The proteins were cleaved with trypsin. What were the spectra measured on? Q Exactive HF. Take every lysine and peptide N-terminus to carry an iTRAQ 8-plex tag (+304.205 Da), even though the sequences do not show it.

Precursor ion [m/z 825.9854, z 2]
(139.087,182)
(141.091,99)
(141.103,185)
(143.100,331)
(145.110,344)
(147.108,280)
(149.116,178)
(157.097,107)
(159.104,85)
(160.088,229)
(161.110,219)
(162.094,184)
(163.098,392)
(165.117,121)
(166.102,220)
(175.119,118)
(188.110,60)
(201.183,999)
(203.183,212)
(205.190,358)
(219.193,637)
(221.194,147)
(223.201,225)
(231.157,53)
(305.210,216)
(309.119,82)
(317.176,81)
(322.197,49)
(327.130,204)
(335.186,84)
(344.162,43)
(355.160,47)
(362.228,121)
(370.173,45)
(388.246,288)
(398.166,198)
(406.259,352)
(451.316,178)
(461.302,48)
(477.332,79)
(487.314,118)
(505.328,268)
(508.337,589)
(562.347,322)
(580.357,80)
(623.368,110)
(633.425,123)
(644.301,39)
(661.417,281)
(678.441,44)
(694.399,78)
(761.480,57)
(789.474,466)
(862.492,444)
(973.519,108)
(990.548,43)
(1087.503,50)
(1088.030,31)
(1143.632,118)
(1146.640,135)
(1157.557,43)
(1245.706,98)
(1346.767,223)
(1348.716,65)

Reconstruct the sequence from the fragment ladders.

Precursor neutral mass is 1649.956 Da (m/z 825.9854, charge state 2+).

With water plus a proton (19.018) as the starting point, the y ladder from the C-terminus reads:
y1 451.316: +432.298 = K(+304.21)
y2 508.337: +57.021 = G
y3 623.368: +115.031 = D
y4 694.399: +71.031 = A
y6 862.492: +168.093 = tentatively A + P, order unknown
y7 990.548: +128.056 = Q
y ion 1146.640: +156.092 = tentatively R, or G + V, order unknown
y ion 1245.706: +99.066 = V
The whole peptide (MH+) lies 405.26 above the last y ion, matching T with the terminal +304.21

Reading from the N-terminal end, the b series starts at a proton (1.007):
b1 406.259: +405.252 = T with the terminal +304.21
b2 505.328: +99.069 = V
b3 562.347: +57.019 = G
b4 661.417: +99.070 = V
b5 789.474: +128.057 = Q
b ion 1143.632: +354.158 = a gap, not read here
From: last b ion; to: whole peptide (MH+ - H2O); difference: 489.32 = tentatively G + K(+304.21), order unknown

These steps get as far as TVGVQ[168.093]ADGK, leaving the gaps open.

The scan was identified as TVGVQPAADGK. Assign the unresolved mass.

- PA: calculated 168.090, observed 168.093
Calculated mass 1649.956 Da; observed 1649.956 Da.

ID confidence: 99%
Assigned peaks: 451.32 = y1; 508.34 = y2; 623.37 = y3; 694.40 = y4; 862.49 = y6; 990.55 = y7; 1146.64 = y9; 1245.71 = y10; 406.26 = b1; 505.33 = b2; 562.35 = b3; 661.42 = b4; 789.47 = b5; 1143.63 = b9; 973.52 = y7-NH3; 487.31 = b2-H2O; 477.33 = a2; 633.43 = a4; 761.48 = a5; 355.16 = int. PAAD; 305.21 = intact tag